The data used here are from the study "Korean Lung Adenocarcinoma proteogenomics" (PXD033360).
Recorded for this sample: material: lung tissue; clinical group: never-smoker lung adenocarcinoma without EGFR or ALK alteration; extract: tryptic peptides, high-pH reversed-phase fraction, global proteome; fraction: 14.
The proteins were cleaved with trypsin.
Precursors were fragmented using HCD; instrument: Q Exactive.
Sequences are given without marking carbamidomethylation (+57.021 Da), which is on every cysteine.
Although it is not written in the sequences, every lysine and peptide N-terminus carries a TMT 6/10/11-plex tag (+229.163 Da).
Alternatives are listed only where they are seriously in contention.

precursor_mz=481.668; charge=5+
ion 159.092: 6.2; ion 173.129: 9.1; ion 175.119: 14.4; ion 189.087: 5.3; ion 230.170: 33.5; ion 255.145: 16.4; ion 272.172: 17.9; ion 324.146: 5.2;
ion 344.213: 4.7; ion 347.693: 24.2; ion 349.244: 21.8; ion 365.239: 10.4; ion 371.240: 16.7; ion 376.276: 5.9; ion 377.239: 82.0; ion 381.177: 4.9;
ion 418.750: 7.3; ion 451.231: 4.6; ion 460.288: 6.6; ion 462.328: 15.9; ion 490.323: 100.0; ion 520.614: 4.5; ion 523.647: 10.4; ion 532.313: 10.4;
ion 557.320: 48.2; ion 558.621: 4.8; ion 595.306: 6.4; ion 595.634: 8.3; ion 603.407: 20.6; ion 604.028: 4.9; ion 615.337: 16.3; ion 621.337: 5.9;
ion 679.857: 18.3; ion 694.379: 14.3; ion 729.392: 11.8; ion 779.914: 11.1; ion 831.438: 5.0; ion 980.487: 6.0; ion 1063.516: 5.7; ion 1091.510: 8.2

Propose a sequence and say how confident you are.
FLLQDTVELREHHWVPR
Assignment confidence: 99%

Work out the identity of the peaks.
159.09 is immonium W, 175.12 is y_1, 230.17 is tag ion, 255.15 is y_2-NH3, 272.17 is y_2, 324.15 is int(HW), 347.69 is y_5++, 349.24 is a_1, 371.24 is y_3, 377.24 is b_1, 462.33 is a_2, 490.32 is b_2, 557.32 is y_4, 558.62 is y_13+++, 603.41 is b_3, 615.34 is y_9++, 679.86 is y_10++, 694.38 is y_5, 729.39 is y_11++, 779.91 is y_12++, 831.44 is y_6

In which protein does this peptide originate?
Eukaryotic translation initiation factor 4 gamma 2 (EIF4G2, P78344), residues 296 to 312.

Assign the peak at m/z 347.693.
The peak at m/z 347.693 belongs to y_5++, i.e. the last 5 residues (HWVPR), charge 2+.